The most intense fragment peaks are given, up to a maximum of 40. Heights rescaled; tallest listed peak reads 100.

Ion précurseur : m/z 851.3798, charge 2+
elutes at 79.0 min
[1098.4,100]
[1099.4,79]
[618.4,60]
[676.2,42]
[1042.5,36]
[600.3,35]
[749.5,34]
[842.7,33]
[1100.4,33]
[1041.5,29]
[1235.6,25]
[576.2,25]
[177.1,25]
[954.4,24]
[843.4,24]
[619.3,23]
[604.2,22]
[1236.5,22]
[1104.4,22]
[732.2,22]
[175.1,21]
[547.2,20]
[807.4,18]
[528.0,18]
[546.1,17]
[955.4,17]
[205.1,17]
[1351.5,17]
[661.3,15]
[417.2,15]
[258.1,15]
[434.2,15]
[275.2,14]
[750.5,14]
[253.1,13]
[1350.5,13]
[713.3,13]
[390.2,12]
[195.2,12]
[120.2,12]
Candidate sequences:
- GFFDHGSFMEIMQR (prob. 99%)
Chemical formula: C76H108N20O21S2; Calculated monoisotopic mass: 1700.7439 Da; Precursor mass error: +0.7 ppm; Bond coverage: 11 of 13; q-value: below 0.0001; Order not fixed by the main ion series: G1-F2, M12-Q13
Annotation:
y9 1098.4
y9 isotope 1099.4
y10 2+ 618.4
y5 676.2
y12 2+ 749.5
prec-H2O 2+ 842.7
y8 1041.5
y10 1235.6
a5 576.2
a2 177.1
y7 954.4
b5 604.2
y10 isotope 1236.5
y1 175.1
y4 547.2
y6 807.4
y7 isotope 955.4
b2 205.1
b6 661.3
y3-NH3 417.2
y3 434.2
y11 1350.5
imm. F 120.2

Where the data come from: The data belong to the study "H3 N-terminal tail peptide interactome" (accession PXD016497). Species of origin: Xenopus laevis. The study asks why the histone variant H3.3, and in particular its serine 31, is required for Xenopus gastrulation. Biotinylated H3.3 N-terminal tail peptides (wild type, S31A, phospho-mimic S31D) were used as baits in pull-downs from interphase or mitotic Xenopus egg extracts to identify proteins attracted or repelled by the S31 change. Experimental condition: material: egg extract; extract: biotinylated H3.3 N-terminal tail peptide pull-down, streptavidin beads. Peptides were generated by digestion with trypsin. Recorded with HCD fragmentation (instrument: Orbitrap Fusion). Fragment tolerance: 0.5 m/z.